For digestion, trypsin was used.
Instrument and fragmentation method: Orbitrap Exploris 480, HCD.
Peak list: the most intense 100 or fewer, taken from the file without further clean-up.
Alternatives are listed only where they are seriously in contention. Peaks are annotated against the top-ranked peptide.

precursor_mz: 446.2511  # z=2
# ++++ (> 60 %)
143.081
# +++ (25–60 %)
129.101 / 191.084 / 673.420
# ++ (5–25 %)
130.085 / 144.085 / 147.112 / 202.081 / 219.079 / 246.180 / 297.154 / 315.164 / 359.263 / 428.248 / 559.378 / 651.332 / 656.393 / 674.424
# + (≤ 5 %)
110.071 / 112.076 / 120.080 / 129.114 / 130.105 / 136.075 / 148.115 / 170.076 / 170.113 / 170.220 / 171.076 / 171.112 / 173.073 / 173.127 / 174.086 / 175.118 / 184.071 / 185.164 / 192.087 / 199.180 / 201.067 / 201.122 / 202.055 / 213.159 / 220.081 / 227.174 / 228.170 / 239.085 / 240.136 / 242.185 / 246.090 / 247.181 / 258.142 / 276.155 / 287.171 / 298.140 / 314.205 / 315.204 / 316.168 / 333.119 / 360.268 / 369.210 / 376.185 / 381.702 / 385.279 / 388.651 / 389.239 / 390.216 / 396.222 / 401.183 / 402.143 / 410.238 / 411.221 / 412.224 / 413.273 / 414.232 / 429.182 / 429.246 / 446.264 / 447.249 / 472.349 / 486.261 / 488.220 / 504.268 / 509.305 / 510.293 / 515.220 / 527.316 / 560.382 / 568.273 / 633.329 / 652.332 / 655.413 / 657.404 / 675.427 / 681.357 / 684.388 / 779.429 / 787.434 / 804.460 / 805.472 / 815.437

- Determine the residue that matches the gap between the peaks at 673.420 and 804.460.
  The interval measures 131.040 and matches methionine (M), residue mass 131.040.

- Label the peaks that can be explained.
  y1+ = 147.112; y2+ = 246.180; y3+ = 359.263; y4+ = 472.349; y5+ = 559.378; y6+ = 673.420; y7+ = 804.460; b2+ = 219.079; b3+ = 333.119; y1-H2O+ = 129.101; y1-NH3+ = 130.085; y2-H2O+ = 228.170; y6-H2O+ = 655.413; y6-NH3+ = 656.393; y7-NH3+ = 787.434; b2-H2O+ = 201.067; b4-H2O+ = 402.143; b5-H2O+ = 515.220; a2+ = 191.084; int(SI-CO) = 173.127; int(NS-CO) = 174.086; int(NS-H2O) = 184.071; int(LV-CO) = 185.164; int(IL-CO) = 199.180; int(SI) = 201.122; int(NS) = 202.081; int(LV) = 213.159; int(IL) = 227.174; int(MN) = 246.090; int(NSI-H2O) = 297.154; int(SIL) = 314.205; int(NSI) = 315.164; int(SILV) = 413.273; int(NSIL) = 428.248; y1-H2O+ isotope = 130.105; y1+ isotope = 148.115; a2+ isotope = 192.087; b2+ isotope = 220.081; y2+ isotope = 247.181; int(NSI) isotope = 316.168; y3+ isotope = 360.268; y5+ isotope = 560.382; y6+ isotope = 674.424; y6+ 2nd isotope = 675.427

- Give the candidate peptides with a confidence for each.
  1. SMNSILVK	confident

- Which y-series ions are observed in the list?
  y1, y2, y3, y4, y5, y6 and y7.